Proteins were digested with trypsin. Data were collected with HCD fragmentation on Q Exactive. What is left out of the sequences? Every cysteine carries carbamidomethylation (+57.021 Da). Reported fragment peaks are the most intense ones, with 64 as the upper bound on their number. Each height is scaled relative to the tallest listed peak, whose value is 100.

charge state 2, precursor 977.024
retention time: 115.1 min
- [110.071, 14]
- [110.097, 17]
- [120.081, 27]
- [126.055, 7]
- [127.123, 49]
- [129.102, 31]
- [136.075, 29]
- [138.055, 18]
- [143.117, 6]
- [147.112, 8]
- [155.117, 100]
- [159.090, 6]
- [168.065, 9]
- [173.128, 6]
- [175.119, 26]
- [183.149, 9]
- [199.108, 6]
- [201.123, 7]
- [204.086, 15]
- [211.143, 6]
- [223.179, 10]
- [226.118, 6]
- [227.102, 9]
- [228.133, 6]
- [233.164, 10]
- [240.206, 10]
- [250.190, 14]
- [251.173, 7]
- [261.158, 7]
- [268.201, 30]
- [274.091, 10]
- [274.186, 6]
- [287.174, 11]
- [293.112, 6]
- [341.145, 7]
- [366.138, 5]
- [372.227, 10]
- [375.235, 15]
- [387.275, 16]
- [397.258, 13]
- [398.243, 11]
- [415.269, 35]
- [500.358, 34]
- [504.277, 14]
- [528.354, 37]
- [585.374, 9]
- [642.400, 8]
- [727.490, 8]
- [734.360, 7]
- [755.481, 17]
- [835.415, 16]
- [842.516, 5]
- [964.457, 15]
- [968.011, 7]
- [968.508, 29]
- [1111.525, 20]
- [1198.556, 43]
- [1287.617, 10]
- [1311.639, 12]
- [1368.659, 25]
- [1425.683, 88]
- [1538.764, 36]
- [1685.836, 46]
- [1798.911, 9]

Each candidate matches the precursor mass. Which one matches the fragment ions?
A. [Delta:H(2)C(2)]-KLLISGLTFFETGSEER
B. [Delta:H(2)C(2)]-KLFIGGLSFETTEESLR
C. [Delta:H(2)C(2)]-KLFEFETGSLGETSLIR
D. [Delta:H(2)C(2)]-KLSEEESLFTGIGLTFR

B fits best. In terms of matched b and y ions, the counts are 5 for A, 22 for B, 7 for C and 5 for D.

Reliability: 0.90
Peak annotations: b1 at 155.117, y13 at 1425.683, a1 at 127.123, y15 at 1685.836, y10 at 1198.556, b4 at 528.354, y14 at 1538.764, b3 at 415.269, a4 at 500.358, b2 at 268.201, parent-NH3²⁺ at 968.508, immonium F at 120.081, y1 at 175.119, y12 at 1368.659, y9 at 1111.525, b7 at 755.481, a3 at 387.275, y7 at 835.415, y8 at 964.457, y3 at 375.235, y4 at 504.277, b2-H2O at 250.190, b3-H2O at 397.258, y11 at 1311.639, b3-NH3 at 398.243, a2 at 240.206, internal-LF-CO at 233.164, y16 at 1798.911, b5 at 585.374, b6 at 642.400, a7 at 727.490, b2-NH3 at 251.173, y6 at 734.360, parent-H2O²⁺ at 968.011, internal-LS at 201.123, internal-LF at 261.158, internal-LS-CO at 173.128, internal-IGG at 228.133, b8 at 842.516